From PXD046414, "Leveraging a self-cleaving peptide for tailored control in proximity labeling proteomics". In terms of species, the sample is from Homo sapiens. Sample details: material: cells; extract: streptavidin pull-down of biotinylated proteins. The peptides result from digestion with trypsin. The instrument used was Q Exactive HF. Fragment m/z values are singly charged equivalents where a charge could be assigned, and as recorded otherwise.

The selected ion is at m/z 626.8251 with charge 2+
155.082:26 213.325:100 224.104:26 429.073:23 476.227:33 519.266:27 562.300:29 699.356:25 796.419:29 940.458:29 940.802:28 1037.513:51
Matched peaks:
- 562.300: y4
- 699.356: y5
- 796.419: y6
- 940.458: y8
- 1037.513: y9
- 519.266: y9++
- 155.082: internal-PG
- 476.227: internal-PGSPH
Proposed peptides:
1. SKPGSPHWQTK (0.99)
Mods: none | Chemical formula: C56H85N17O16 | Monoisotopic mass: 1251.6360 Da | Error: -0.3 ppm | Matched intensity: 58% | Bonds covered: 5 of 10 | Source protein: Mediator of RNA polymerase II transcription subunit 17 (MED17, Q9NVC6) | Residues: 284-294 | Order taken from the database: S1-K2, G4-S5, W8-K11